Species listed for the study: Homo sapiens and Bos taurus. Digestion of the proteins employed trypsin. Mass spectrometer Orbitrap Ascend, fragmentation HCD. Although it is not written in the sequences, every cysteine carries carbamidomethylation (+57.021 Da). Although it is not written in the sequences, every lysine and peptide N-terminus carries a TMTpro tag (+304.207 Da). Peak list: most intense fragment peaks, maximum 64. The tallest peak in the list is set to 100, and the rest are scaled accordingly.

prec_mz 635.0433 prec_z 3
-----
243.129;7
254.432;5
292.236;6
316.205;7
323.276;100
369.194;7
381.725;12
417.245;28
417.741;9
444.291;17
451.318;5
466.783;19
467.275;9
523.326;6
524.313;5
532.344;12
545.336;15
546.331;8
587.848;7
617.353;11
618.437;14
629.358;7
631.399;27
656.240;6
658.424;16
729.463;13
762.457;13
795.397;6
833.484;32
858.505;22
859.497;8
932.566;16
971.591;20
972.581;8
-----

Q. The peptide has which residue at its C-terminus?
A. The residue is arginine (R).

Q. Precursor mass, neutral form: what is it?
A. The calculation (m/z − 1.00728) × 3 returns 1902.108 Da.

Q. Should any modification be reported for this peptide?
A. Negative.

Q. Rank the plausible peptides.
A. QVVMAVLEALTGVLR
P(correct): 99%

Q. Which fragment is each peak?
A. 444.291 -> y4, 532.344 -> b2, 545.336 -> y5, 631.399 -> b3, 658.424 -> y6, 729.463 -> y7, 762.457 -> b4, 833.484 -> b5, 858.505 -> y8, 932.566 -> b6, 971.591 -> y9

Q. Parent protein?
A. Importin-4 (IPO4, Q8TEX9, Homo sapiens), residues 766 to 780.